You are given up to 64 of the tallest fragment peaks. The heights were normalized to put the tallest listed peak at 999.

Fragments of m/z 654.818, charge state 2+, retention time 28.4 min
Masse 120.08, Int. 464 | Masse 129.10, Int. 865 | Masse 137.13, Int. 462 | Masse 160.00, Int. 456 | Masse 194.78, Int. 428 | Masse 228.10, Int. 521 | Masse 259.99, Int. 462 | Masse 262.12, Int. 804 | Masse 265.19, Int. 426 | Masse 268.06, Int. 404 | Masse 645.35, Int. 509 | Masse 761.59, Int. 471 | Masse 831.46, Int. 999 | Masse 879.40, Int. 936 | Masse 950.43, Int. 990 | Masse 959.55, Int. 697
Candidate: ASSLAMCVELER, 90%
Modifications: none
Formula: C53H93N15O19S2
Theoretical neutral mass: 1307.6214 Da
Matched intensity: 30%
Backbone bonds with an ion: 3 of 11
Precursor neutral mass: 1307.621 Da
Stretches of unproven order: A1-L4, M6-C7, V8-R12
Ions assigned:
645.35 y5
879.40 y7
950.43 y8
228.10 b3-H2O

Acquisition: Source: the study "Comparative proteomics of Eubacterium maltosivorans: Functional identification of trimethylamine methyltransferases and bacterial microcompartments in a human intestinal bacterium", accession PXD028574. The sample is from Eubacterium maltosivorans. Experimental condition: material: cells; medium: basal medium with 2.5 g/L peptone and 2.5 g/L yeast extract; treatment: betaine; dose: 20 mM; time: late exponential phase. Digestion of the proteins employed trypsin. MS/MS on Orbitrap Exploris 480, fragmentation by HCD.